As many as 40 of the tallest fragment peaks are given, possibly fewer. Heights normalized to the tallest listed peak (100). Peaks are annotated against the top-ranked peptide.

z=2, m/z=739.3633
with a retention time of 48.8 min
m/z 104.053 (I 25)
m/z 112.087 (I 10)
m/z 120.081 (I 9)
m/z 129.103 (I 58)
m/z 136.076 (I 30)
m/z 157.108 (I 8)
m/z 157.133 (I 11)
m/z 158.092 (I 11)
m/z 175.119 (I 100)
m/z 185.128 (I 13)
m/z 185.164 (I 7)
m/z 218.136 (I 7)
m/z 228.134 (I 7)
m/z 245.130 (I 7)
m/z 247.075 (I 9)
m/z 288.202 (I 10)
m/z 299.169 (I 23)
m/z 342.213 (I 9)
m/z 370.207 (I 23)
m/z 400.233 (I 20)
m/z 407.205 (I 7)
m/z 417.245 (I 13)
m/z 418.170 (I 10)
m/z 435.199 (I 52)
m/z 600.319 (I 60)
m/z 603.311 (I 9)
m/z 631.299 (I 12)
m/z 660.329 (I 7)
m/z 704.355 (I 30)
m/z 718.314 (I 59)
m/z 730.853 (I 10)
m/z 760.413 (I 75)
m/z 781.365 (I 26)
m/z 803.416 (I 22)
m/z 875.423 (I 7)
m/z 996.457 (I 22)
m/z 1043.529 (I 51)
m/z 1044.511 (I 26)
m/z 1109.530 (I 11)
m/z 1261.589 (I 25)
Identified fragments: 175.119 (y1), 760.413 (y6), 1043.529 (y9), 600.319 (y10^2+), 435.199 (b3), 718.314 (b6), 157.108 (y1-H2O), 158.092 (y1-NH3), 342.213 (y3-NH3), 418.170 (b3-NH3), 407.205 (a3), 730.853 (prec-NH3^2+), 157.133 (int(LA-CO)), 185.128 (int(LA)), 228.134 (int(NL)), 299.169 (int(NLA)), 112.087 (imm R-NH3), 136.076 (imm Y)
Match: YDRPADWTNLAR
P(correct): 90%
Competing matches: n/a
Modifications: none; Calculated mass: 1476.7110 Da; Precursor error: +0.7 ppm; Species: Paracoccus denitrificans; Measured neutral mass: 1476.712 Da; Residues whose order the peaks leave open: Y1-D2, P4-D6, W7-A11

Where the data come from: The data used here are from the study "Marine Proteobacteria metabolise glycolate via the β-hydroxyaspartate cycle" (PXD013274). organism=Paracoccus denitrificans PD1222. Experimental condition: strain: PD1222; material: cells; time: mid-exponential phase; extract: SDS lysate, tryptic peptides (SP3). Proteolysis was carried out with trypsin. Note that the instrument was Q Exactive.